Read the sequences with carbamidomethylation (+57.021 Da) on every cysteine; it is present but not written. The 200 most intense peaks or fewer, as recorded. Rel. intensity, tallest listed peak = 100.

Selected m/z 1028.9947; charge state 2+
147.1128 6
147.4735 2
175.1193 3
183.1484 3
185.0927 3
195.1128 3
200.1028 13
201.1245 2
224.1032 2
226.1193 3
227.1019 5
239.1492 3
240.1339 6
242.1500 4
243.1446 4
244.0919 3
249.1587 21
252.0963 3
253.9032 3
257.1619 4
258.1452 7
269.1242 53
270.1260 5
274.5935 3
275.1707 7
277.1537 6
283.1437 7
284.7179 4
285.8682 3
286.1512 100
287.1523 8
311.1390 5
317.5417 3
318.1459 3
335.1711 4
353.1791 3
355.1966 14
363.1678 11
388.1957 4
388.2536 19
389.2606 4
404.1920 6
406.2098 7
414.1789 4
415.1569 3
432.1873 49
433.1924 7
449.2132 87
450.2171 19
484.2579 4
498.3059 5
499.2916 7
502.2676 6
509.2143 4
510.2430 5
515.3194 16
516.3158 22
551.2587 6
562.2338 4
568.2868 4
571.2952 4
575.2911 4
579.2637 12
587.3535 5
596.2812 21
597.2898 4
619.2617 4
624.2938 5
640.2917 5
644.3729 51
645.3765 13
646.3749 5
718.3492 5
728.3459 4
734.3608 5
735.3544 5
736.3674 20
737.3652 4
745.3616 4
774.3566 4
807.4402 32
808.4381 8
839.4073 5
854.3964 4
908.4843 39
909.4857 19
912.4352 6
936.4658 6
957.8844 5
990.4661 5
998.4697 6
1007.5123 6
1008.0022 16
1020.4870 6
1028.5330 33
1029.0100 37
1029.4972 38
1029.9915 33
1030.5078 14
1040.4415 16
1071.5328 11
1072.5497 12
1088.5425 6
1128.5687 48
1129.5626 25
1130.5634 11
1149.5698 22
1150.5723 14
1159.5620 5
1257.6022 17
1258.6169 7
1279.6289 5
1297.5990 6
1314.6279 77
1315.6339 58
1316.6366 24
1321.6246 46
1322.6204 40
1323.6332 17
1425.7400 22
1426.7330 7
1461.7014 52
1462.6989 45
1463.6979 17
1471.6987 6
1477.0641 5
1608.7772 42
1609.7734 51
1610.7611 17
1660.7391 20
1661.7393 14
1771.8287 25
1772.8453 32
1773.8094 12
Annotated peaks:
  147.1128 y1 +K
  275.1707 y2 +Q
  388.2536 y3 +L
  516.3158 y4 +Q
  587.3535 y5 +A
  644.3729 y6 +G
  807.4402 y7 +Y
  908.4843 y8 +T
  1071.5328 y9 +Y
  1128.5687 y10 +G
  1257.6022 y11 +E
  1314.6279 y12 +G
  1461.7014 y13 +F
  1608.7772 y14 +F
  1771.8287 y15 +Y
  286.1512 b2 +[Carbamyl]-NK
  449.2132 b3 +Y
  596.2812 b4 +F
  257.1619 y2-H2O
  258.1452 y2-NH3
  498.3059 y4-H2O
  499.2916 y4-NH3
  1297.5990 y12-NH3
  269.1242 b2-NH3
  432.1873 b3-NH3
  579.2637 b4-NH3
  568.2868 a4
  1020.4870 p-NH3++
  200.1028 AQ internal
  242.1500 QL internal
  244.0919 GEG internal
  283.1437 YF-CO internal
  311.1390 YF internal
  270.1260 b2-NH3 isotope
  287.1523 b2 isotope
  389.2606 y3 isotope
  433.1924 b3-NH3 isotope
  450.2171 b3 isotope
  597.2898 b4 isotope
  645.3765 y6 isotope
  646.3749 y6 2nd isotope
  808.4381 y7 isotope
  909.4857 y8 isotope
  1129.5626 y10 isotope
  1130.5634 y10 2nd isotope
  1315.6339 y12 isotope
  1316.6366 y12 2nd isotope
  1462.6989 y13 isotope
  1463.6979 y13 2nd isotope
  1609.7734 y14 isotope
  1772.8453 y15 isotope
Match: [Carbamyl]-NKYFFGEGYTYGAQLQK
Conf.: likely
Also possible: NK[Carbamyl]YFFGEGYTYGAQLQK, long shot
Same sequence; the site is what is uncertain.
From protein: RNA demethylase ALKBH5 (ALKBH5, Q6P6C2)
Residues: 131-147
Precursor neutral mass: 2055.975 Da

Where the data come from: organism=Homo sapiens. Sample details: strain: LoVo. Digestion protease: trypsin. The technique used to fragment the peptides was HCD.